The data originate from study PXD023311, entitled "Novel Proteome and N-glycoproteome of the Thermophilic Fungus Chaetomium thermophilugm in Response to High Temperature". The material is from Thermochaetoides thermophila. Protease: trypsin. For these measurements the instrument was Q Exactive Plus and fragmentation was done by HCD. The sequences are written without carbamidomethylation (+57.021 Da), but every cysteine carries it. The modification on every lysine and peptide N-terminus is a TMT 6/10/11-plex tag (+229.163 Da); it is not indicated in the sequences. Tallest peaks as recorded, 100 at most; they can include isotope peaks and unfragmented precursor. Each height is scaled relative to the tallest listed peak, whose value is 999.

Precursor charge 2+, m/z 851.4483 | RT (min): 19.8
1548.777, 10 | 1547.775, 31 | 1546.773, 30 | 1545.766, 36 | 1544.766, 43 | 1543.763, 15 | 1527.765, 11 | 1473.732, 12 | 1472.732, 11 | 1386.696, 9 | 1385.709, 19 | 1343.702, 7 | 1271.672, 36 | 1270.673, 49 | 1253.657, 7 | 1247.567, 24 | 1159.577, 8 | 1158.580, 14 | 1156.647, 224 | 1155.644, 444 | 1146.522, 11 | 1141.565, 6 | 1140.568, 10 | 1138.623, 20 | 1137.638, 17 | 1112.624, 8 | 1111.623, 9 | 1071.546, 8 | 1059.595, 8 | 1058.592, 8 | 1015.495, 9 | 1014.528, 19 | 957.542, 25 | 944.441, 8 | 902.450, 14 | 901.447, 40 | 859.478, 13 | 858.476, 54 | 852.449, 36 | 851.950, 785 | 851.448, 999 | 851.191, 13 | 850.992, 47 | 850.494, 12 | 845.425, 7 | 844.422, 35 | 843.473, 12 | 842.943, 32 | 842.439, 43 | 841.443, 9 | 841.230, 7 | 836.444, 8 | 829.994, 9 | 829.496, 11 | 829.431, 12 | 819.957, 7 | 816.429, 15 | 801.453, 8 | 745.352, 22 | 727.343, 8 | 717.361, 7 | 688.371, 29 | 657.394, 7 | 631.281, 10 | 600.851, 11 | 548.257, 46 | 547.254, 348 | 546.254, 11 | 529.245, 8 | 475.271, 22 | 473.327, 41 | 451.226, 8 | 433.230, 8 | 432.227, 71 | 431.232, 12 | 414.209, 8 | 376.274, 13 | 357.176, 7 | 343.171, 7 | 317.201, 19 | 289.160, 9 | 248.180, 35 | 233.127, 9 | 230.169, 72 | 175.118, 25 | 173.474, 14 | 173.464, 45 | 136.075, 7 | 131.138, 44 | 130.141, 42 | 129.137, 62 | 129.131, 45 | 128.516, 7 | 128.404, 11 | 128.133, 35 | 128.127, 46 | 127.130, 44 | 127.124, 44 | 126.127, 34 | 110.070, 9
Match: SDDPTVGIGSIAAGGR
Confidence in the match: secure, 99%
Mods: only the fixed ones | Mass error: -4.4 ppm | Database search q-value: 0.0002 | Measured neutral mass: 1700.882 Da | Stretches of unproven order: none
Peak labels: reporter ion at 126.13; reporter ion at 127.12; reporter ion at 127.13; reporter ion at 128.13; reporter ion at 128.13; reporter ion at 129.13; reporter ion at 129.14; reporter ion at 130.14; reporter ion at 131.14; y1 at 175.12; whole tag at 230.17; y3 at 289.16; b1 at 317.20; y4-NH3 at 343.17; y5-NH3 at 414.21; y5 at 431.23; b2 at 432.23; b2 isotope at 433.23; b3-H2O at 529.25; b3 at 547.25; b3 isotope at 548.26; y8 at 688.37; a5 at 717.36; b5-H2O at 727.34; b5 at 745.35; y9 at 801.45; a6 at 816.43; y10-NH3 at 841.44; precursor-H2O++ at 842.44; precursor-H2O++ isotope at 842.94; b6 at 844.42; b6 isotope at 845.43; precursor++ at 851.45; precursor++ isotope at 851.95; precursor++ 2nd isotope at 852.45; y10 at 858.48; y10 isotope at 859.48; b7 at 901.45; b7 isotope at 902.45; y11 at 957.54; b8 at 1014.53; y12 at 1058.59; y12 isotope at 1059.60; b9 at 1071.55; y13-H2O at 1137.64; y13-NH3 at 1138.62; b10-H2O at 1140.57; b10-H2O isotope at 1141.57; y13 at 1155.64; y13 isotope at 1156.65; b10 at 1158.58; b10 isotope at 1159.58; b11-H2O at 1253.66; y14 at 1270.67; y14 isotope at 1271.67; y15 at 1385.71; b15 at 1527.77